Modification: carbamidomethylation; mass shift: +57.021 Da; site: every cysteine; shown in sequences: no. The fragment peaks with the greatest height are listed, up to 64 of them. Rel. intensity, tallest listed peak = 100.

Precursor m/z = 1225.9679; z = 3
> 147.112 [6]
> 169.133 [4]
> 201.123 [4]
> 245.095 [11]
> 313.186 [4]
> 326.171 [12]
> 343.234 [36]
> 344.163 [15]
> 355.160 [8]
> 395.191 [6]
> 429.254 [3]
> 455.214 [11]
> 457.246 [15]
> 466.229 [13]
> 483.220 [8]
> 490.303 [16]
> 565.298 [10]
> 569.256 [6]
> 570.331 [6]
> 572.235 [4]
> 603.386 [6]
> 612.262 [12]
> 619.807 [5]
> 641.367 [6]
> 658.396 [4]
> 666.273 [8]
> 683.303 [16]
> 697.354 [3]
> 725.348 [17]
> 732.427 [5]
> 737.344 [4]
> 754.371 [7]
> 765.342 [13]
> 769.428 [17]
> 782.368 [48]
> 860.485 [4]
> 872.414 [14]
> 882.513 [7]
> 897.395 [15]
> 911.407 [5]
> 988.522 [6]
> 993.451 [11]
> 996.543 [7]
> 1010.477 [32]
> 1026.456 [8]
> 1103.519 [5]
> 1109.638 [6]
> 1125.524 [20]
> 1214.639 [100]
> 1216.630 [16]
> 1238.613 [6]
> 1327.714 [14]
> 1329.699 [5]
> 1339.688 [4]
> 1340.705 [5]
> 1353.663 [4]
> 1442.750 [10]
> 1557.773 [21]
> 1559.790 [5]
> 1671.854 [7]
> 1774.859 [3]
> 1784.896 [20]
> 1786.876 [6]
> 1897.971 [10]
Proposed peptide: DIPLDENNVPM[+15.9949]VLLAQINLDDLPEQQELFPVK - 90%
Modified residues: oxidation on M11; Formula: C164H263N39O54S; Theoretical neutral mass: 3674.8753 Da; Precursor mass error: +1.8 ppm; Backbone bonds with an ion: 15 of 31; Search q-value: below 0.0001; Measured neutral mass: 3674.882 Da
Marked peaks:
  147.112 y1
  201.123 a2
  245.095 int. PM[+15.9949]
  313.186 int. LAQ
  326.171 b3
  343.234 y3
  344.163 int. VPM[+15.9949]
  355.160 int. PEQ
  455.214 int. PLDE
  457.246 int. PM[+15.9949]VL
  483.220 int. PEQQ
  490.303 y4
  569.256 int. PLDEN
  570.331 int. PM[+15.9949]VLL
  603.386 y5
  612.262 int. PEQQE
  641.367 int. PM[+15.9949]VLLA
  683.303 int. PLDENN
  725.348 int. PEQQEL
  732.427 y6
  860.485 y7
  911.407 b8
  993.451 b9-NH3
  1010.477 b9
  1214.639 y10
  1327.714 y11
  1442.750 y12
  1557.773 y13
  1784.896 y15
  1897.971 y16

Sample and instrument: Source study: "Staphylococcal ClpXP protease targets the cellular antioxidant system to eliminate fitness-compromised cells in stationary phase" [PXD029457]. Organism of origin: Staphylococcus aureus. Protein digestion was performed with trypsin. Note that the instrument was Orbitrap Fusion Lumos.